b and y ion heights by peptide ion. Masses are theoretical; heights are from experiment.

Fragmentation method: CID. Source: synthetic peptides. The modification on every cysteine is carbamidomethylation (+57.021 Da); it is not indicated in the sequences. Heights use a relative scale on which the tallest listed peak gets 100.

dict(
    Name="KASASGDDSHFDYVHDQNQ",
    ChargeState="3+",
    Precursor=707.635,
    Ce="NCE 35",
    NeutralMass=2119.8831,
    msms={200.1394: (1, "b2+"), 223.1239: (1, "b5++"), 261.1194: (5, "y2+"), 287.1714: (1, "b3+"), 309.1481: (1, "b7++"), 321.1355: (1, "y5++"), 358.2085: (3, "b4+"), 366.6616: (1, "b8++"), 389.1779: (3, "y3+"), 410.1776: (1, "b9++"), 445.2405: (1, "b5+"), 452.2014: (1, "y7++"), 478.7070: (24, "b10++"), 502.2620: (2, "b6+"), 504.2049: (6, "y4+"), 509.7149: (1, "y8++"), 552.2413: (12, "b11++"), 583.2491: (1, "y9++"), 609.7547: (33, "b12++"), 617.2889: (13, "b7+"), 641.2638: (22, "y5+"), 651.7785: (7, "y10++"), 691.2864: (11, "b13++"), 695.2946: (46, "y11++"), 732.3159: (61, "b8+"), 740.3322: (22, "y6+"), 740.8206: (22, "b14++"), 752.8080: (14, "y12++"), 809.3500: (36, "b15++"), 810.3215: (11, "y13++"), 819.3479: (11, "b9+"), 838.8322: (7, "y14++"), 866.8635: (42, "b16++"), 882.3483: (12, "y15++"), 903.3955: (14, "y7+"), 917.8668: (9, "y16++"), 930.8928: (52, "b17++"), 956.4068: (6, "b10+"), 961.3828: (40, "y17++"), 987.9142: (100, "b18++"), 996.9014: (72, "y18++"), 1018.4225: (19, "y8+"), 1103.4752: (1, "b11+"), 1165.4908: (17, "y9+"), 1218.5022: (2, "b12+"), 1302.5498: (1, "y10+"), 1381.5656: (1, "b13+"), 1389.5818: (1, "y11+"), 1480.6339: (2, "b14+"), 1504.6088: (1, "y12+"), 1617.6929: (1, "b15+"), 1619.6357: (1, "y13+"), 1676.6572: (1, "y14+"), 1732.7197: (1, "b16+")}
)

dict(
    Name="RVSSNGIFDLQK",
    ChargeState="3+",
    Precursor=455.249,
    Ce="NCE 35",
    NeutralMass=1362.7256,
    msms={138.0893: (1, "y2++"), 147.1128: (2, "y1+"), 172.1080: (1, "b3++"), 194.6314: (1, "y3++"), 252.1448: (1, "y4++"), 256.1768: (2, "b2+"), 275.1714: (3, "y2+"), 325.6790: (14, "y5++"), 357.6983: (37, "b7++"), 382.2211: (8, "y6++"), 388.2554: (2, "y3+"), 410.7318: (4, "y7++"), 430.2408: (1, "b4+"), 431.2325: (5, "b8++"), 488.7460: (1, "b9++"), 503.2824: (4, "y4+"), 544.2838: (2, "b5+"), 545.2880: (100, "b10++"), 554.7853: (1, "y10++"), 601.3052: (19, "b6+"), 604.3195: (1, "y11++"), 609.3173: (3, "b11++"), 650.3508: (55, "y5+"), 714.3893: (5, "b7+"), 763.4349: (3, "y6+"), 820.4564: (1, "y7+"), 861.4577: (1, "b8+"), 976.4847: (1, "b9+"), 1089.5687: (1, "b10+"), 1108.5634: (1, "y10+")}
)

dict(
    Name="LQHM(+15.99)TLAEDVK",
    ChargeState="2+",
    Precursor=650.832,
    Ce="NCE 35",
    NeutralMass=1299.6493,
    msms={242.1499: (4, "b2+"), 246.1812: (15, "y2+"), 281.1476: (1, "y5++"), 314.1496: (1, "b5++"), 361.2082: (5, "y3+"), 379.2088: (6, "b3+"), 388.2134: (1, "y7++"), 406.2102: (1, "b7++"), 461.7311: (1, "y8++"), 470.7315: (1, "b8++"), 490.2508: (3, "y4+"), 526.2442: (5, "b4+"), 528.2449: (2, "b9++"), 530.2606: (100, "y9++"), 561.2878: (7, "y5+"), 577.7792: (2, "b10++"), 594.2899: (3, "y10++"), 627.2919: (4, "b5+"), 674.3719: (3, "y6+"), 740.3760: (4, "b6+"), 775.4196: (10, "y7+"), 811.4131: (4, "b7+"), 922.4550: (13, "y8+"), 940.4557: (4, "b8+"), 1055.4827: (21, "b9+"), 1059.5139: (23, "y9+"), 1154.5510: (9, "b10+"), 1187.5725: (1, "y10+")}
)

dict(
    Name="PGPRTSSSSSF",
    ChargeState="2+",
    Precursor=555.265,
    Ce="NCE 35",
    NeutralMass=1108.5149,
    msms={166.0863: (25, "y1+"), 252.1343: (1, "b3+"), 253.1183: (69, "y2+"), 255.1452: (1, "b5++"), 340.1503: (13, "y3+"), 342.1772: (7, "b7++"), 385.6932: (16, "b8++"), 408.2354: (19, "b4+"), 427.1823: (7, "y4+"), 429.2092: (39, "b9++"), 472.7253: (100, "b10++"), 478.2276: (23, "y9++"), 506.7383: (9, "y10++"), 509.2831: (14, "b5+"), 514.2144: (11, "y5+"), 596.3151: (19, "b6+"), 601.2464: (6, "y6+"), 683.3471: (31, "b7+"), 702.2941: (8, "y7+"), 770.3792: (57, "b8+"), 857.4112: (85, "b9+"), 858.3952: (25, "y8+"), 944.4432: (43, "b10+"), 955.4479: (28, "y9+"), 1012.4694: (18, "y10+")}
)

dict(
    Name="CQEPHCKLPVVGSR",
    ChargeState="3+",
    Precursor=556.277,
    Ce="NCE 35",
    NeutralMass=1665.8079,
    msms={160.0899: (1, "y3++"), 175.1190: (7, "y1+"), 209.6241: (1, "y4++"), 259.1583: (1, "y5++"), 262.1510: (4, "y2+"), 289.0965: (10, "b2+"), 307.6847: (23, "y6++"), 319.1725: (7, "y3+"), 326.6290: (2, "b5++"), 364.2267: (7, "y7++"), 406.6443: (5, "b6++"), 418.1391: (37, "b3+"), 418.2408: (37, "y4+"), 428.2742: (11, "y8++"), 470.6918: (21, "b7++"), 508.2895: (15, "y9++"), 515.1918: (12, "b4+"), 517.3093: (7, "y5+"), 527.2339: (83, "b8++"), 575.7603: (6, "b9++"), 576.8190: (10, "y10++"), 614.3621: (100, "y6+"), 625.2944: (61, "b10++"), 625.3453: (61, "y11++"), 652.2508: (8, "b5+"), 674.8287: (12, "b11++"), 689.8666: (13, "y12++"), 703.3394: (9, "b12++"), 727.4461: (12, "y7+"), 746.8554: (19, "b13++"), 812.2814: (4, "b6+"), 855.5411: (3, "y8+"), 940.3764: (3, "b7+"), 1015.5717: (2, "y9+"), 1053.4604: (5, "b8+"), 1150.5132: (1, "b9+")}
)

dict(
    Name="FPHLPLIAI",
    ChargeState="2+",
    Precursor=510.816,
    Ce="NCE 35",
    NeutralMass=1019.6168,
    msms={203.1390: (31, "y2+"), 245.1284: (2, "b2+"), 248.1394: (1, "b4++"), 316.2231: (6, "y3+"), 353.2078: (1, "b6++"), 382.1874: (1, "b3+"), 388.7551: (4, "y7++"), 409.7498: (6, "b7++"), 429.3072: (1, "y4+"), 437.2815: (2, "y8++"), 445.2683: (100, "b8++"), 495.2714: (9, "b4+"), 526.3599: (7, "y5+"), 592.3242: (1, "b5+"), 639.4440: (1, "y6+"), 705.4083: (12, "b6+"), 776.5029: (13, "y7+"), 818.4923: (78, "b7+"), 873.5557: (1, "y8+"), 889.5294: (48, "b8+")}
)

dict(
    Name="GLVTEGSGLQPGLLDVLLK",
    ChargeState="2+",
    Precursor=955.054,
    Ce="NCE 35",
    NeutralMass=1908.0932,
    msms={270.1812: (1, "b3+"), 371.2289: (1, "b4+"), 373.2809: (2, "y3+"), 472.3493: (4, "y4+"), 484.3130: (1, "y9++"), 500.2715: (2, "b5+"), 548.3422: (1, "y10++"), 557.2930: (1, "b6+"), 587.3763: (5, "y5+"), 633.3950: (1, "y12++"), 644.3250: (2, "b7+"), 700.4603: (7, "y6+"), 701.3464: (4, "b8+"), 705.4218: (1, "y14++"), 769.9431: (2, "y15++"), 813.5444: (2, "y7+"), 814.4305: (13, "b9+"), 870.0011: (1, "y17++"), 870.5659: (5, "y8+"), 926.5432: (2, "y18++"), 942.4891: (31, "b10+"), 967.6187: (100, "y9+"), 1039.5419: (1, "b11+"), 1095.6772: (28, "y10+"), 1096.5634: (15, "b12+"), 1208.7612: (7, "y11+"), 1209.6473: (8, "b13+"), 1265.7827: (13, "y12+"), 1322.7314: (4, "b14+"), 1352.8148: (5, "y13+"), 1409.8362: (11, "y14+"), 1437.7584: (2, "b15+"), 1536.8268: (3, "b16+"), 1538.8788: (3, "y15+"), 1639.9265: (1, "y16+"), 1649.9109: (2, "b17+"), 1738.9949: (1, "y17+"), 1762.9949: (2, "b18+")}
)

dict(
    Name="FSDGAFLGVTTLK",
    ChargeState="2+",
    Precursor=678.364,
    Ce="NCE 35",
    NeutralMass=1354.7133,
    msms={235.1077: (6, "b2+"), 260.1969: (3, "y2+"), 350.1347: (5, "b3+"), 361.2445: (11, "y3+"), 366.2367: (1, "y7++"), 407.1561: (2, "b4+"), 439.7709: (1, "y8++"), 462.2922: (39, "y4+"), 475.2895: (1, "y9++"), 478.1932: (22, "b5+"), 503.8002: (1, "y10++"), 561.3137: (16, "y11++"), 561.3607: (16, "y5+"), 604.8297: (4, "y12++"), 618.3821: (100, "y6+"), 625.2617: (19, "b6+"), 731.4662: (55, "y7+"), 738.3457: (31, "b7+"), 795.3672: (5, "b8+"), 878.5346: (95, "y8+"), 894.4356: (18, "b9+"), 949.5717: (10, "y9+"), 995.4833: (8, "b10+"), 1006.5931: (17, "y10+"), 1096.5310: (2, "b11+"), 1121.6201: (33, "y11+"), 1208.6521: (5, "y12+"), 1209.6150: (7, "b12+")}
)

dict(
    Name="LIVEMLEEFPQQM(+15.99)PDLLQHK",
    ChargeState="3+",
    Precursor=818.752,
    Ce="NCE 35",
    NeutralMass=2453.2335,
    msms={263.1608: (1, "y4++"), 284.1717: (1, "y2+"), 326.2438: (3, "b3+"), 377.2163: (1, "y6++"), 412.2303: (1, "y3+"), 425.7427: (5, "y7++"), 455.2864: (4, "b4+"), 499.2604: (2, "y8++"), 525.3143: (2, "y4+"), 563.2897: (1, "y9++"), 586.3269: (7, "b5+"), 627.3190: (2, "y10++"), 638.3984: (3, "y5+"), 675.8453: (44, "y11++"), 699.4109: (8, "b6+"), 749.3796: (34, "y12++"), 753.4254: (2, "y6+"), 828.4536: (3, "b7+"), 850.4781: (5, "y7+"), 878.4222: (46, "y14++"), 934.9642: (38, "y15++"), 957.4962: (9, "b8+"), 1000.4844: (29, "y16++"), 1065.0057: (39, "y17++"), 1104.5646: (11, "b9+"), 1114.5399: (100, "y18++"), 1125.5721: (1, "y9+"), 1171.0820: (3, "y19++"), 1201.6173: (1, "b10+"), 1253.6307: (1, "y10+"), 1329.6759: (1, "b11+"), 1350.6835: (1, "y11+"), 1457.7345: (1, "b12+"), 1497.7518: (1, "y12+"), 1604.7699: (2, "b13+"), 1626.7944: (1, "y13+"), 1816.8496: (1, "b15+"), 1929.9336: (1, "b16+")}
)

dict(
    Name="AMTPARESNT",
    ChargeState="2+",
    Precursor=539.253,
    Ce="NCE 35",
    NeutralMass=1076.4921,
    msms={203.0849: (14, "b2+"), 234.1084: (3, "y2+"), 304.1326: (43, "b3+"), 321.1405: (1, "y3+"), 339.1643: (1, "y6++"), 379.1867: (5, "b7++"), 387.6907: (36, "y7++"), 401.1853: (1, "b4+"), 422.7027: (1, "b8++"), 438.2145: (71, "y8++"), 450.1831: (3, "y4+"), 472.2224: (2, "b5+"), 479.7242: (23, "b9++"), 503.7347: (3, "y9++"), 606.2842: (3, "y5+"), 628.3235: (4, "b6+"), 677.3213: (3, "y6+"), 757.3661: (8, "b7+"), 774.3741: (100, "y7+"), 844.3982: (9, "b8+"), 875.4218: (40, "y8+"), 958.4411: (3, "b9+")}
)

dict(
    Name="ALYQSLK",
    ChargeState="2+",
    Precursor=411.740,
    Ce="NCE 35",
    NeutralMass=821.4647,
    msms={147.1128: (2, "y1+"), 185.1284: (21, "b2+"), 260.1969: (1, "y2+"), 319.6790: (6, "y5++"), 347.2289: (3, "y3+"), 348.1918: (3, "b3+"), 376.2211: (2, "y6++"), 475.2875: (6, "y4+"), 476.2504: (3, "b4+"), 563.2824: (1, "b5+"), 638.3508: (100, "y5+"), 676.3665: (3, "b6+"), 751.4349: (1, "y6+")}
)

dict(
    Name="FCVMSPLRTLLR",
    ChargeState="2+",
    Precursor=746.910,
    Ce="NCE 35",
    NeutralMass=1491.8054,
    msms={288.2030: (6, "y2+"), 308.1064: (53, "b2+"), 386.2636: (1, "y6++"), 401.2871: (16, "y3+"), 407.1747: (36, "b3+"), 434.7900: (15, "y7++"), 478.3060: (15, "y8++"), 496.2462: (4, "b8++"), 502.3347: (23, "y4+"), 538.2152: (4, "b4+"), 546.7701: (5, "b9++"), 593.3605: (37, "y10++"), 603.3121: (3, "b10++"), 625.2473: (12, "b5+"), 658.4359: (5, "y5+"), 673.3758: (27, "y11++"), 771.5200: (2, "y6+"), 835.3841: (3, "b7+"), 868.5727: (12, "y7+"), 955.6047: (9, "y8+"), 991.4852: (25, "b8+"), 1086.6453: (10, "y9+"), 1092.5328: (8, "b9+"), 1185.7136: (3, "y10+"), 1205.6169: (20, "b10+"), 1318.7010: (100, "b11+"), 1345.7443: (1, "y11+")}
)